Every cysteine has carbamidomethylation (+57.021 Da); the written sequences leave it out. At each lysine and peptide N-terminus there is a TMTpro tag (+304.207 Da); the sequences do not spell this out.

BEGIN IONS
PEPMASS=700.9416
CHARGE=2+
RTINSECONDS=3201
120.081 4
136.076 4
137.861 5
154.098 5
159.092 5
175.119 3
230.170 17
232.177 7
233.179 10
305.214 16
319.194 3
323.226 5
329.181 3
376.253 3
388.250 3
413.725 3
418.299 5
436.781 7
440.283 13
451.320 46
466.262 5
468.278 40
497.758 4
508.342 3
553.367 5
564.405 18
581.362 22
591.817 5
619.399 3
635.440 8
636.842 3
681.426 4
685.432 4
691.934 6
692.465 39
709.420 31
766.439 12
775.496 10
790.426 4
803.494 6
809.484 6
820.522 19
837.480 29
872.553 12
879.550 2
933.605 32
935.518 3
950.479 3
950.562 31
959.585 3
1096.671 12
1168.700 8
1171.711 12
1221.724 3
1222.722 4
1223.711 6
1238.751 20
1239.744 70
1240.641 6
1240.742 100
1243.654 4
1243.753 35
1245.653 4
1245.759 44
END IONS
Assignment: YLQGALK [0.99]
Error: +0.2 ppm
Cleavages seen: 6 of 6
Protein match: Trafficking protein particle complex subunit 10 (Trappc10, Q3TLI0)
Location: 501-507
Species: Mus musculus
Measured neutral mass: 1399.869 Da
Peptide ends: one end was not made by the enzyme
Fragment matches: immonium Y (136.076), tag ion (305.214), a1 (440.283), y1 (451.320), b1 (468.278), a2 (553.367), y2 (564.405), b2 (581.362), y3 (635.440), a3 (681.426), prec-H2O 2+ (691.934), y4 (692.465), b3 (709.420), b4 (766.439), y5-NH3 (803.494), a5 (809.484), y5 (820.522), b5 (837.480), y6 (933.605), b6 (950.562)

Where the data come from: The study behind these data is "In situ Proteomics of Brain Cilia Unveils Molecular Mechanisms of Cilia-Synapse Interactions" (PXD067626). The sample was obtained from Mus musculus. The peptides come from proteins digested with trypsin. Peptides were fragmented with HCD.